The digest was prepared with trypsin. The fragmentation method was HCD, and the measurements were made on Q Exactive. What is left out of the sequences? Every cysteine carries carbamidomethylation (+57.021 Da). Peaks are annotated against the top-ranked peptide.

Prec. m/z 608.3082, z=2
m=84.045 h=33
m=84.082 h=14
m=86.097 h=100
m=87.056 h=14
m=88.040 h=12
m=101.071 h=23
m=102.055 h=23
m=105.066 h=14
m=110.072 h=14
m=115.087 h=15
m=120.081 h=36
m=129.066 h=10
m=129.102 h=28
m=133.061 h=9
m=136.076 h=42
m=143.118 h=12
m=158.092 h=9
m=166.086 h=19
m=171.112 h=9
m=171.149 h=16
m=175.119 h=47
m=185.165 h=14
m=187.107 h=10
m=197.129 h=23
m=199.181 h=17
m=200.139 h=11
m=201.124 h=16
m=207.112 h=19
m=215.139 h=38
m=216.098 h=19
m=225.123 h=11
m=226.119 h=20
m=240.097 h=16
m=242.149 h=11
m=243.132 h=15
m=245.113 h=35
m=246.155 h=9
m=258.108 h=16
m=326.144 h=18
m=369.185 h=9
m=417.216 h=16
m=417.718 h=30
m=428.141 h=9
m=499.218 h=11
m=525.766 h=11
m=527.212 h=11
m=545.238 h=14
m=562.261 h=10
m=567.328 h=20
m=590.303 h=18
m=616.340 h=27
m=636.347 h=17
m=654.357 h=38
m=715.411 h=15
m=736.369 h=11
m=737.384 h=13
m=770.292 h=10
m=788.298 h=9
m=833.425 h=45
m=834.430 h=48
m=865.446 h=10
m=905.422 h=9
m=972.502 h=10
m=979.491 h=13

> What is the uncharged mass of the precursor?
A neutral mass of 1214.602 Da follows from (m/z − 1.00728) × 2.

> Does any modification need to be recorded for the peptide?
No, none to report.

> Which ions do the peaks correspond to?
87.056 (imm N) | 88.040 (imm D) | 120.081 (imm F) | 166.086 (y1) | 369.185 (b3) | 525.766 (b11 2+) | 545.238 (y6-NH3) | 562.261 (y6) | 567.328 (b5) | 636.347 (b6-H2O) | 654.357 (b6) | 865.446 (b9) | 979.491 (b10)

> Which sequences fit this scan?
RPDVVSPGGNAF
Probability: 99%

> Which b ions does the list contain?
b3, b5, b6, b9, b10 and b11.